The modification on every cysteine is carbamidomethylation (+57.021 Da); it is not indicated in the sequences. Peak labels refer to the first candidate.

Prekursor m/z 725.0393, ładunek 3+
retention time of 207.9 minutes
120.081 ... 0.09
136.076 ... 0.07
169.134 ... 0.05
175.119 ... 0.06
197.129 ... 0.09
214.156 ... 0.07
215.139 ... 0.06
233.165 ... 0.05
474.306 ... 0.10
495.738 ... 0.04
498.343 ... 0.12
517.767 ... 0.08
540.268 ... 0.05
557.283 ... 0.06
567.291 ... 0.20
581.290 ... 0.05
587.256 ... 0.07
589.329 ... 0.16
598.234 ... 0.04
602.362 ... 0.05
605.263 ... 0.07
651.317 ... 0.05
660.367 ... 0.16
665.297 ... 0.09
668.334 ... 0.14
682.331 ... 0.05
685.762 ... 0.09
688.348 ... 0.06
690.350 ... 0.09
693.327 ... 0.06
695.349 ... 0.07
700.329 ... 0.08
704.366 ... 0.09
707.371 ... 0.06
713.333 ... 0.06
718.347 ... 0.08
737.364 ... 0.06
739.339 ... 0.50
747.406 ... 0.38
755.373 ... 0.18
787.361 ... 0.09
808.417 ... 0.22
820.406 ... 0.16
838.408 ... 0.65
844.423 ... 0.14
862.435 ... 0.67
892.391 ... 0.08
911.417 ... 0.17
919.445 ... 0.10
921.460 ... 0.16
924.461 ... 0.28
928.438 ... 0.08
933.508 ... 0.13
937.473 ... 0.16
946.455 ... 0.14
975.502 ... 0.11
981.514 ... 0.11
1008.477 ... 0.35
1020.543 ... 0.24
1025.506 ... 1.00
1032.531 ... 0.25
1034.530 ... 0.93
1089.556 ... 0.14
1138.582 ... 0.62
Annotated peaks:
imm. F: 120.081
y1+: 175.119
y10++: 517.767
y5+: 567.291
b6-NH3+: 651.317
y6-NH3+: 665.297
b7-H2O+: 737.364
y7+: 739.339
b7+: 755.373
y8+: 838.408
y9+: 937.473
b10-H2O+: 1008.477
y10+: 1034.530
Proposed sequence: KGTSFFSPSSLPVVGDSSFAR
Certainty: high
Formula: C98H149N25O31
Precursor mass error: +5.0 ppm
Explained intensity: 31%
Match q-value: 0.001
Observed mass: 2172.096 Da

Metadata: The study covers Homo sapiens and Toxoplasma gondii RH. Experimental condition: strain: RH AP2XII-1 mAID / AP2XI-2 mAID; material: infected human foreskin fibroblast cells; genotype: AP2XII-1 and AP2XI-2 conditional double knockdown (auxin-inducible degron); treatment: indole-3-acetic acid (AP2 depletion); time: 48 h; medium: DMEM with 10% fetal bovine serum. Digestion protease: trypsin. MS used: Q Exactive HF.